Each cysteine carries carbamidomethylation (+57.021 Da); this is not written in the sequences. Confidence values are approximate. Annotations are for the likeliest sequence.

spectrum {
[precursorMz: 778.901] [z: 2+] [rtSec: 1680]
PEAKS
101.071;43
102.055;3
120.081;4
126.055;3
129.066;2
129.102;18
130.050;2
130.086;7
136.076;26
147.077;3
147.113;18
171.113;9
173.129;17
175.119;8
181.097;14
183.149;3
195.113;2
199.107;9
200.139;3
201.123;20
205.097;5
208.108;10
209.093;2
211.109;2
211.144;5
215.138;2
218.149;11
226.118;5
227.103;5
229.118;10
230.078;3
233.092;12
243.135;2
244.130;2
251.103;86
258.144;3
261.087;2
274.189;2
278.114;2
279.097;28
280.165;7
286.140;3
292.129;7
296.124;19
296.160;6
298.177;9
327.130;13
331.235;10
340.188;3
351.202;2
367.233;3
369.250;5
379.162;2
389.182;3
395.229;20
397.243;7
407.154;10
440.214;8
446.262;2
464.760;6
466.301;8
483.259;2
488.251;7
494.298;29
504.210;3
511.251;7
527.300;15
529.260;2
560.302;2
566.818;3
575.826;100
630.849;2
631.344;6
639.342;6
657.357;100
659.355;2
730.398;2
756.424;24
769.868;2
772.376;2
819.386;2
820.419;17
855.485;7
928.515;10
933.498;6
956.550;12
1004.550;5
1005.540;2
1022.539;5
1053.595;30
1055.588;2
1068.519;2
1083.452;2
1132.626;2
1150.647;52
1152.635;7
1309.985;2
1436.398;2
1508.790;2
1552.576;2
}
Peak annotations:
101.071 → imm(Q)
129.102 → y1-H2O
130.086 → y1-NH3
136.076 → imm(Y)
147.113 → y1
171.113 → internal PT-CO
181.097 → internal PT-H2O
195.113 → internal PP
199.107 → internal PT
200.139 → y2-H2O
201.123 → y2-NH3
218.149 → y2
226.118 → internal QP
229.118 → internal DL
230.078 → internal GGD
251.103 → a2
261.087 → b2-H2O
279.097 → b2
280.165 → internal PTV-H2O
286.140 → internal GDL
292.129 → internal YQ
296.160 → internal PPT
298.177 → internal PTV
327.130 → internal PGGD
331.235 → y3
379.162 → a3
389.182 → internal YQP
395.229 → internal PPTV
397.243 → internal PTVV
407.154 → b3
440.214 → internal PGGDL
446.262 → y4
494.298 → internal PPTVV
504.210 → b4
511.251 → internal PGGDLA
527.300 → y11^2
560.302 → y6
566.818 → y12-H2O^2
575.826 → y12^2
630.849 → y13-H2O^2
631.344 → y13-NH3^2
639.342 → y7-H2O
657.357 → y7
756.424 → y8
855.485 → y9
956.550 → y10
1053.595 → y11
1132.626 → y12-H2O
1150.647 → y12
Sequence: N[+0.9840]YQPPTVVPGGDLAK
Posterior probability: 0.95
Modifications: deamidation on N1
Formula: C70H109N17O23
Intensity explained: 78%
Bonds covered: 12 of 14
Order not shown by the fragments: N1-Y2

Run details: The biological source of the sample is Homo sapiens. Sample details: run type: fraction series; material: post-mortem brain tissue; clinical group: dementia; fraction: ERLIC fraction 12. Fragmentation was carried out by HCD.